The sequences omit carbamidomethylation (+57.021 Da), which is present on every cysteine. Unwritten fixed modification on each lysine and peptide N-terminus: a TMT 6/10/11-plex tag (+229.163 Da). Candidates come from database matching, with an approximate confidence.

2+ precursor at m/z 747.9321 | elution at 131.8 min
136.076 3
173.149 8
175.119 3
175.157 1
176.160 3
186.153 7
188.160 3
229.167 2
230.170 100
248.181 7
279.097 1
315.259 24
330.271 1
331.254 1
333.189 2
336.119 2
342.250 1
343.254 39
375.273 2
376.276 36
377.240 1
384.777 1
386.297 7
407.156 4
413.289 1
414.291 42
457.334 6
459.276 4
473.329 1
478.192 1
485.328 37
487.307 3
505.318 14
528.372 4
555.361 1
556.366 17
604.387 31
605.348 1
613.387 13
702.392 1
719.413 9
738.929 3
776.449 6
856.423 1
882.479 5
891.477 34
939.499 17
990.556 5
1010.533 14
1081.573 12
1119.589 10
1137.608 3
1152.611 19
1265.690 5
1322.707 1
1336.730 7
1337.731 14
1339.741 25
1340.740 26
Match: LAAAGYDVEK (confidence 99%)
Cleavages seen: 9 of 9
Order taken from the database: none
Peak assignments: cleaved tag 230.170, b2 414.291, b1 343.254, b3 485.328, y1 376.276, b7 891.477, y3 604.387, a1 315.259, y9 1152.611, b4 556.366, y6 939.499, y2 505.318, y7 1010.533, b5 613.387, y8 1081.573, b9 1119.589, y4 719.413, a2 386.297, a3 457.334, b6 776.449, y5 882.479, internal AGYD 407.156, a4 528.372, immonium Y 136.076, precursor-18^2 738.929, y2-18 487.307, internal GYD 336.119, y4-17 702.392, internal YD 279.097

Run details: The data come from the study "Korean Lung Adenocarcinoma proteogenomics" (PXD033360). The sample material stems from Homo sapiens. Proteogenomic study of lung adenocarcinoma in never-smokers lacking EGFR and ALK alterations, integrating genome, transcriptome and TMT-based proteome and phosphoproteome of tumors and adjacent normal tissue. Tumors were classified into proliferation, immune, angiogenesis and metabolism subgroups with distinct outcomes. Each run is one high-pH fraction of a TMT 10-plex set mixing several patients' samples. Sample conditions: material: lung tissue; clinical group: never-smoker lung adenocarcinoma without EGFR or ALK alteration; extract: tryptic peptides, high-pH reversed-phase fraction, global proteome; fraction: 20. Proteolysis: trypsin. Fragmentation was carried out by HCD, with Q Exactive as the instrument.